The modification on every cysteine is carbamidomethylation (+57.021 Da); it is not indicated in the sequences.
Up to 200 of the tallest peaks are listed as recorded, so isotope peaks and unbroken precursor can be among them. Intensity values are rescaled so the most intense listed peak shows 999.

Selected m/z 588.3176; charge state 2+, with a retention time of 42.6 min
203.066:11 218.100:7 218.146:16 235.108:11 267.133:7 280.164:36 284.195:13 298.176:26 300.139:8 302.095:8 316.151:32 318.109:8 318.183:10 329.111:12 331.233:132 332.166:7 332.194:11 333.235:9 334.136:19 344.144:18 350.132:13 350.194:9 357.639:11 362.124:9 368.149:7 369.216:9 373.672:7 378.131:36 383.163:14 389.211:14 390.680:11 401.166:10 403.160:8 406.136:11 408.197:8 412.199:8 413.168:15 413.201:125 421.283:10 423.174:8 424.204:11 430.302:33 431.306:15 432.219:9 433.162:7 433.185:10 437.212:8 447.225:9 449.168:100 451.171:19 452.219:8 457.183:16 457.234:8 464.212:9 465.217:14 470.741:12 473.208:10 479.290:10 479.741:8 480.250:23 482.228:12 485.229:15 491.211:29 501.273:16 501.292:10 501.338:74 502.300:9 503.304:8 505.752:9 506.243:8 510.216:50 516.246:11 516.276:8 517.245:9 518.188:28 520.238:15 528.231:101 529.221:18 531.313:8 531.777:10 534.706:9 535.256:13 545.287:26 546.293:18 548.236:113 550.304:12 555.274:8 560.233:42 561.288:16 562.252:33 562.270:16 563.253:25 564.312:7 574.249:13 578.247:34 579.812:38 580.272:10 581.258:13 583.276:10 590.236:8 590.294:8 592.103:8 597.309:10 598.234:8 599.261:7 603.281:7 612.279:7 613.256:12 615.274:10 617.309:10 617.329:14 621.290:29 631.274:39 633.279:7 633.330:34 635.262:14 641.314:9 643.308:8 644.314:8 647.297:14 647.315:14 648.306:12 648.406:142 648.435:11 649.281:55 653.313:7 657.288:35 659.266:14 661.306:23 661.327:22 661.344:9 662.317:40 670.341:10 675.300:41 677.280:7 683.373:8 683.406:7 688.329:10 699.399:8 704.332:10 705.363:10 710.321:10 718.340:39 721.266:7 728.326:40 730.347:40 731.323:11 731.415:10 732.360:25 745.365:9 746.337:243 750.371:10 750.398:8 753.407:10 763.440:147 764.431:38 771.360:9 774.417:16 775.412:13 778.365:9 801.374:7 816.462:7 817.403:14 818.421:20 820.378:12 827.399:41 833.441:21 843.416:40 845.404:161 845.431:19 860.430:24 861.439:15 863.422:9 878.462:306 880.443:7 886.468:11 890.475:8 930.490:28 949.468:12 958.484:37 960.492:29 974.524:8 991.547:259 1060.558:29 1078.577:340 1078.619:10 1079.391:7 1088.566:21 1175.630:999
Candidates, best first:
#1 PSLDDFAVLAK, probability 99%
Modifications: none
Precursor mass error: -2.3 ppm
Intensity explained: 64%
Cleavages seen: 9 of 10
Taxon: Caulobacter vibrioides
Fragment assignments: 218.146 (y2); 331.233 (y3); 430.302 (y4); 501.338 (y5); 648.406 (y6); 763.440 (y7); 878.462 (y8); 991.547 (y9); 1078.577 (y10); 298.176 (b3); 413.201 (b4); 528.231 (b5); 675.300 (b6); 746.337 (b7); 845.404 (b8); 958.484 (b9); 974.524 (y9-NH3); 1060.558 (y10-H2O); 280.164 (b3-H2O); 510.216 (b5-H2O); 657.288 (b6-H2O); 728.326 (b7-H2O); 827.399 (b8-H2O); 718.340 (a7); 817.403 (a8); 930.490 (a9); 579.812 (parent-NH3++); 1175.630 (parent); 284.195 (int(AVL)); 316.151 (int(SLD)); 318.183 (int(FAV)); 344.144 (int(LDD)); 378.131 (int(DDF)); 449.168 (int(DDFA)); 491.211 (int(LDDF)); 431.306 (y4 isotope)

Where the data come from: Organism of origin: Caulobacter vibrioides NA1000. Recorded for this sample: strain: NA1000; material: whole cells. The peptides result from digestion with trypsin. Acquired on timsTOF Pro.